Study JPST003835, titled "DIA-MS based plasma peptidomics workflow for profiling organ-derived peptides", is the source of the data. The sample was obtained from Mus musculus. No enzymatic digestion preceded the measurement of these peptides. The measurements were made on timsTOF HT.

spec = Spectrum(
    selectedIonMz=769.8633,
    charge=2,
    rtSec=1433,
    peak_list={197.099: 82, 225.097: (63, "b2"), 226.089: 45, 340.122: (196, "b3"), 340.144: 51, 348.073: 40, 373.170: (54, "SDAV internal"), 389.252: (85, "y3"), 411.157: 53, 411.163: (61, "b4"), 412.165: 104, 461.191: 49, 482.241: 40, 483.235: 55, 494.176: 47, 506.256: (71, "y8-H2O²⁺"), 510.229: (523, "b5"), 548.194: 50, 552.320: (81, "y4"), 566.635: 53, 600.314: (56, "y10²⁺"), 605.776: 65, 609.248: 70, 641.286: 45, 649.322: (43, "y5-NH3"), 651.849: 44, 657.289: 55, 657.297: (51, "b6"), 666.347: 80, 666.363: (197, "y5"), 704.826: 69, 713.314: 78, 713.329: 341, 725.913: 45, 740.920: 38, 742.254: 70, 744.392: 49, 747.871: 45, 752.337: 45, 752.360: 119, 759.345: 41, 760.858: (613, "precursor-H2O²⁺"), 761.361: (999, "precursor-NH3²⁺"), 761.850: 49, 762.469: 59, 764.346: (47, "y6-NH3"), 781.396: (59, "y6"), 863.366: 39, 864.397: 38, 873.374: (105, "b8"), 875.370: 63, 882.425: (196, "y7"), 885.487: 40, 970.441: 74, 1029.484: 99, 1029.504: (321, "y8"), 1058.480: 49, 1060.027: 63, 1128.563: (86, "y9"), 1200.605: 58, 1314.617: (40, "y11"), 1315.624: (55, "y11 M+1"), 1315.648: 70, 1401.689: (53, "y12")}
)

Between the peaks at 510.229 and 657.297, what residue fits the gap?
gap=147.068; residue=phenylalanine (F); residue mass=147.068

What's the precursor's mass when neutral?
Computed: 1537.712 Da. Method: (m/z − 1.00728) × 2.

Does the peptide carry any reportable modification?
No, there is none to report.

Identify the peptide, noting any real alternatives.
HSDAVFTDNYTRL
How sure: confident

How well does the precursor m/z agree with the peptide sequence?
theoretical_mz=769.8653; error=-2.6 ppm.

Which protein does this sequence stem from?
VIP peptides (Vip, P32648), residues 125 to 137.

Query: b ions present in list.
b2, b3, b4, b5, b6 and b8.

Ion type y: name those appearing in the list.
y3, y4, y5, y6, y7, y8, y9, y10, y11 and y12.